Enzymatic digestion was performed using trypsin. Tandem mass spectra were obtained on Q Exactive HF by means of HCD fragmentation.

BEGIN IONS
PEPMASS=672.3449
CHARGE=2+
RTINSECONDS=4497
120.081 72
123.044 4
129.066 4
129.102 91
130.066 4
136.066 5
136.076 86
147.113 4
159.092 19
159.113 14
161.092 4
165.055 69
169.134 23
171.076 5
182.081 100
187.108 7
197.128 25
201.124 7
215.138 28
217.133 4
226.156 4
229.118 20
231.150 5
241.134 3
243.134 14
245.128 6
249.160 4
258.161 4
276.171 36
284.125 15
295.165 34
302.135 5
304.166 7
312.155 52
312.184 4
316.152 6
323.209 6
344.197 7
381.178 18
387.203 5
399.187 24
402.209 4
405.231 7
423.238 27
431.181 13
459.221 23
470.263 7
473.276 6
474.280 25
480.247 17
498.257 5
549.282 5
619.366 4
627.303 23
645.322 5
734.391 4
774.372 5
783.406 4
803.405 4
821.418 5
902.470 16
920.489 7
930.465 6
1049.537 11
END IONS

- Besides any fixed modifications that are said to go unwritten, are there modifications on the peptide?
  Negative.

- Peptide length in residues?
  11 residues long.

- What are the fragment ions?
  182.081: y1; 136.076: imm Y; 120.081: imm F; 312.155: internal-PVD; 276.171: b2; 295.165: y2; 423.238: b3; 399.187: internal-PVDS; 627.303: internal-PVDSVE; 459.221: internal-FPVD; 902.470: b8-H2O; 284.125: internal-VDS-H2O; 431.181: internal-DSVE; 1049.537: b9; 344.197: internal-FPV; 405.231: b3-H2O; 920.489: b8; 316.152: internal-SVE; 302.135: internal-VDS; 498.257: internal-PVDSV; 821.418: b7; 402.209: b7-H2O(2+); 734.391: b6; 803.405: b7-H2O; 258.161: b2-H2O; 619.366: b5

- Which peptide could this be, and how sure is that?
  FKFPVDSVELY (firm)

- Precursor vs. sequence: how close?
  Taking 672.3477 as the calculated m/z, the error equals -4.2 ppm.

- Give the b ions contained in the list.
  b2, b3, b5, b6, b7, b8 and b9.

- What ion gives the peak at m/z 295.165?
  m/z 295.165 is identified as y2, representing the last 2 residues (LY), charge 1+.

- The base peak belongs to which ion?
  The m/z 182.081 peak is y1, meaning the last residue (Y), charge 1+.